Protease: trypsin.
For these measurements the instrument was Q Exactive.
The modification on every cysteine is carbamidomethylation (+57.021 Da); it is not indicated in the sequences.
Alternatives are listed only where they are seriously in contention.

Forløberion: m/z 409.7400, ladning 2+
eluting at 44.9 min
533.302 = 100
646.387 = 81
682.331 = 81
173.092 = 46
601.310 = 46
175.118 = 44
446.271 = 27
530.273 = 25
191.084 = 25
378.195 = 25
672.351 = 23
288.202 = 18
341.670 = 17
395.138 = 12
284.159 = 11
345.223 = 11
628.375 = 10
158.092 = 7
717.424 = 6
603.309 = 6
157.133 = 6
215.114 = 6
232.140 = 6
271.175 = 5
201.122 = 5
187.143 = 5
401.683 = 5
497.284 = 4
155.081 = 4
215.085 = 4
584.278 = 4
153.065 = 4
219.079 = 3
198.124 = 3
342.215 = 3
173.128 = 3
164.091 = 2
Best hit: TALSTIGR, probability 99%
Calculated mass: 817.4658 Da
Error: -0.4 ppm
Matched intensity: 51%
Precursor neutral mass: 817.465 Da
Stretches of unproven order: none
Fragment assignments:
175.118	y1
232.140	y2
345.223	y3
446.271	y4
533.302	y5
646.387	y6
717.424	y7
173.092	b2
158.092	y1-NH3
215.114	y2-NH3
628.375	y6-H2O
155.081	b2-H2O
173.128	internal-LS-CO
201.122	internal-LS